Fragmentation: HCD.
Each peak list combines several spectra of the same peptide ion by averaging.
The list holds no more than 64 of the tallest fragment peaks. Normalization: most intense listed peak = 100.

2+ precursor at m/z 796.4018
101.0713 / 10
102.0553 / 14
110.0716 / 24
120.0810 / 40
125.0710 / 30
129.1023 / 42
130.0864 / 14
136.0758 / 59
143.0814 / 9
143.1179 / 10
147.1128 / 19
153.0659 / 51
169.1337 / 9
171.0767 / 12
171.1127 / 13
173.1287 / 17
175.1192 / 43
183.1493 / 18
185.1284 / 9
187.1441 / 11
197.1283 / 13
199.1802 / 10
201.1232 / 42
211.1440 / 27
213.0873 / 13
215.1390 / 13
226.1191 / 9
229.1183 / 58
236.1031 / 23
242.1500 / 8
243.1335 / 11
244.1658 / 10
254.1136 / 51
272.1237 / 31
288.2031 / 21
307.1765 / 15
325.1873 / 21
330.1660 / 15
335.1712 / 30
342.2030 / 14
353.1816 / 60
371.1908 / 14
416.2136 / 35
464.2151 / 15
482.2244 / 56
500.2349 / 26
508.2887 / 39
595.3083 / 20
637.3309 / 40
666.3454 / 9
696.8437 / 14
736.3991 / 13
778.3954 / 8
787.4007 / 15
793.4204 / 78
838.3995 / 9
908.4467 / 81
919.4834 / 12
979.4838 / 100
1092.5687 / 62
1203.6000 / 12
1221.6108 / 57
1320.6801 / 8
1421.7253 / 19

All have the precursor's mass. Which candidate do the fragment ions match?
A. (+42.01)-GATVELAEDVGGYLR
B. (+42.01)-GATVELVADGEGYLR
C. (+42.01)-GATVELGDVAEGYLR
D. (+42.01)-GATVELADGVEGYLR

Answer: D

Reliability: 99%
Fragment annotation: 175.12 is y(1), 288.20 is y(2), 508.29 is y(4), 637.33 is y(5), 736.40 is y(6), 793.42 is y(7), 908.45 is y(8), 979.48 is y(9), 1092.57 is y(10), 1221.61 is y(11), 1320.68 is y(12), 1421.73 is y(13), 171.08 is b(2), 272.12 is b(3), 371.19 is b(4), 500.23 is b(5), 1203.60 is y(11)-H2O, 153.07 is b(2)-H2O, 254.11 is b(3)-H2O, 353.18 is b(4)-H2O, 482.22 is b(5)-H2O, 595.31 is b(6)-H2O, 666.35 is b(7)-H2O, 838.40 is b(9)-H2O, 143.08 is a(2), 787.40 is p-H2O++, 173.13 is int. TV-CO, 185.13 is int. LA, 201.12 is int. TV, 215.14 is int. EL-CO, 229.12 is int. VE, 243.13 is int. EL, 330.17 is int. TVE, 342.20 is int. VEL, 102.06 is E immonium, 136.08 is Y immonium